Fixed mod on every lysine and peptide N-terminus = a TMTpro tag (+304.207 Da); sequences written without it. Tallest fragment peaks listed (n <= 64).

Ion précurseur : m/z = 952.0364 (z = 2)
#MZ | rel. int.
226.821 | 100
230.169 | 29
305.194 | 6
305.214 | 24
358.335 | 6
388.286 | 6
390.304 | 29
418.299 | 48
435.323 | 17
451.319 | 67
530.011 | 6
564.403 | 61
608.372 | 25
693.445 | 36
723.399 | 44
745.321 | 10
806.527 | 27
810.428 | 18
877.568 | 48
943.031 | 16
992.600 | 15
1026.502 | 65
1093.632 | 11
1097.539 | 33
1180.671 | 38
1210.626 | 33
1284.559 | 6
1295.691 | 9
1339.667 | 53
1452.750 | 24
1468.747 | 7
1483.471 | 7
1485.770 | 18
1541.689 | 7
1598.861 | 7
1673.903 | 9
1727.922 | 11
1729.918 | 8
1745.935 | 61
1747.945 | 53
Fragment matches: 305.21 tag ion; 390.30 a1; 418.30 b1; 451.32 y1; 564.40 y2; 608.37 b2; 693.45 y3; 723.40 b3; 806.53 y4; 810.43 b4; 877.57 y5; 943.03 precursor-18(2+); 992.60 y6; 1026.50 b6; 1093.63 y7; 1097.54 b7; 1180.67 y8; 1210.63 b8; 1295.69 y9; 1339.67 b9; 1452.75 b10; 1468.75 y10-17; 1485.77 y10
Peptide matches:
#1 IW(kyn)DSTDALELK (0.90)
PTMs: oxidation to kynurenine on W2
Molecular formula: C73[13C]14H141N15[15N]4O27
Monoisotopic mass: 1902.0595 Da
Bonds covered: 10 of 10
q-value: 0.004
Neutral mass: 1902.058 Da
Order not fixed by the main ion series: none

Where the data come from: The sample was digested using trypsin. The instrument was Orbitrap Fusion Lumos.